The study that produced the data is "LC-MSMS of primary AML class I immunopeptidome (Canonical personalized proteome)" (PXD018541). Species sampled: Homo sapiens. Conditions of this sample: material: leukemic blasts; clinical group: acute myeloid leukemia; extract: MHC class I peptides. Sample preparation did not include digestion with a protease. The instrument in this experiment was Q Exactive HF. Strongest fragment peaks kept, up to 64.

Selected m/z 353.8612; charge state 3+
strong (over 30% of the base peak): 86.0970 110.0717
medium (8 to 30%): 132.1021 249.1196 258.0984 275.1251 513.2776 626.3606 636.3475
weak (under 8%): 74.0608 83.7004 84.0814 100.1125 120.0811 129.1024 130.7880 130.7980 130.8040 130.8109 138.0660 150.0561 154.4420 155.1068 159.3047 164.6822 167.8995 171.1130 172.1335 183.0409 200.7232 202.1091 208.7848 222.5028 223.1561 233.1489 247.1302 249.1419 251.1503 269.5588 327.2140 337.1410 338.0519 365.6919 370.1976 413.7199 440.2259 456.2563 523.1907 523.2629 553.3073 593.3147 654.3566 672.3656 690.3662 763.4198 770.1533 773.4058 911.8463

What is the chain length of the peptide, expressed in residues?
Number of residues: 9.

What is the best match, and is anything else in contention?
HHIGREPTL (prob. 99%)

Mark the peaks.
74.0608 imm. T, 86.0970 imm. L/I, 110.0717 imm. H, 132.1021 y1, 138.0660 b2++, 171.1130 internal IG, 223.1561 internal HI-CO, 233.1489 y2, 247.1302 a2, 251.1503 internal HI, 275.1251 b2, 327.2140 internal IGR, 365.6919 b6++, 370.1976 b3-H2O, 440.2259 internal GREP, 456.2563 internal IGRE, 654.3566 y6-H2O, 672.3656 y6

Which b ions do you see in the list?
b2 and b6.

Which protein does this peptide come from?
Plexin-D1 (PLXND1, Q9Y4D7), residues 1105 to 1113.

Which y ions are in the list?
y1, y2 and y6.

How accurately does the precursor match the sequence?
Taking 353.8613 as the calculated m/z, the error equals -0.3 ppm.